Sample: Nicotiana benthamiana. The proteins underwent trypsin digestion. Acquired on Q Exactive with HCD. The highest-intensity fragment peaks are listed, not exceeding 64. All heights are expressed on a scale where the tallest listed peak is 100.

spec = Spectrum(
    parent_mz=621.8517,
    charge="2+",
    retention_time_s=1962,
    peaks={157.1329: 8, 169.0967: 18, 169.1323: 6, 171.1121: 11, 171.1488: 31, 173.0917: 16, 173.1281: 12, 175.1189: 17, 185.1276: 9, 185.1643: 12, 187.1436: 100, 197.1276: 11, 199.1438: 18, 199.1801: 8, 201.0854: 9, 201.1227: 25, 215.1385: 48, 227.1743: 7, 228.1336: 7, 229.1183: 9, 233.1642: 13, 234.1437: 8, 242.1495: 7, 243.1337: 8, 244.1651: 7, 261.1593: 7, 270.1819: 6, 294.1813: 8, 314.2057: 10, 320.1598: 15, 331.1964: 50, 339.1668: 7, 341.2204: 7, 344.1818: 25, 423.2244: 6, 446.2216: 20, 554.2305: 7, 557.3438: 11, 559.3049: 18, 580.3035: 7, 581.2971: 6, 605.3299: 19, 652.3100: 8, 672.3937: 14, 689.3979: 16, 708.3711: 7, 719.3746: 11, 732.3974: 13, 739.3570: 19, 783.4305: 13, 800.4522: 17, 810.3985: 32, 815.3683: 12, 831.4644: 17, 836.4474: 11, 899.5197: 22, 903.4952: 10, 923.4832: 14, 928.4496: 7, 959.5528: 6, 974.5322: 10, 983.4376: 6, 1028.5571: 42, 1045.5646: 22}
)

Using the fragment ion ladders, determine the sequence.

Neutral precursor mass: 1241.689 Da, from m/z 621.8517 at charge 2+.

y ladder as read from the C-terminus, with water plus a proton (19.018) as the base:
y2 234.1437: +215.1259 = tentatively K + S, order unknown
y3 331.1964: +97.0527 = P
y4 446.2216: +115.0252 = D
y5 559.3049: +113.0833 = L/I
y6 672.3937: +113.0888 = L/I
y7 800.4522: +128.0585 = Q
y8 899.5197: +99.0675 = V
y9 1028.5571: +129.0374 = E
Difference between MH+ and the last y ion: 214.14 = tentatively L/I + T, order unknown

Stepping through the b ions from the N-terminus, beginning from a proton (1.007):
b2 215.1385: +214.1312 = tentatively L/I + T, order unknown
b3 344.1818: +129.0433 = E

From these steps alone: [214.1312 Da]EVQLLDP[215.1259 Da]. Any L could be I.

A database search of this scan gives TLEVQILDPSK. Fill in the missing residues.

- TL: calculated 214.132, observed 214.1312
- SK: calculated 215.127, observed 215.1259
Its calculated mass is 1241.687 Da, and the precursor gives 1241.689.

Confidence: confident
Ion assignments: a2 = 187.1436, b2-H2O = 197.1276, b2 = 215.1385, y2 = 234.1437, y3 = 331.1964, b3 = 344.1818, y4 = 446.2216, y5 = 559.3049, y6 = 672.3937, y7-NH3 = 783.4305, y7 = 800.4522, y8 = 899.5197, y9 = 1028.5571
Probable co-eluting peptide: TAFLASASAFEK, 2+, precursor 621.82. Ions: b2 = 173.0917, b3 = 320.1598, y3 = 423.2244, y7 = 739.3570, y8 = 810.3985, y9 = 923.4832